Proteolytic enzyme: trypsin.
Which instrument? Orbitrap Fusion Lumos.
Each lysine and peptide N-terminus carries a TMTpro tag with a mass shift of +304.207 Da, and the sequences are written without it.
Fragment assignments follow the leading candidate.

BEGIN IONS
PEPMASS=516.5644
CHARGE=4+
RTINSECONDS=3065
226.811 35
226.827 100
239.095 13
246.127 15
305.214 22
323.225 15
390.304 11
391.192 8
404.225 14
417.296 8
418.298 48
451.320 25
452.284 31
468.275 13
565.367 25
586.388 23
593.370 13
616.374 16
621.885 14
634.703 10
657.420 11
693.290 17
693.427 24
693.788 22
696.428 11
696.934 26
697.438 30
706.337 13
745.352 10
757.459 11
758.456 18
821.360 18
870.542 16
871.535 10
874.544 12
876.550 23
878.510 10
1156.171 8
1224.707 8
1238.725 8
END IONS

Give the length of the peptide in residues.
Residues: 13.

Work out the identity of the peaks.
404.23 is y4, 616.37 is y6, 593.37 is y8^2+, 621.89 is y9^2+, 452.28 is b1, 565.37 is b2, 693.43 is b3, 878.51 is b5, 305.21 is cleaved tag

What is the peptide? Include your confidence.
1. FIQQGHKVIATGR: 99%
Probable second peptide in the scan: IPAAADDTVTDR/3 at m/z 516.94, with 391.19 is y3, 586.39 is b3, 706.34 is y6, 821.36 is y7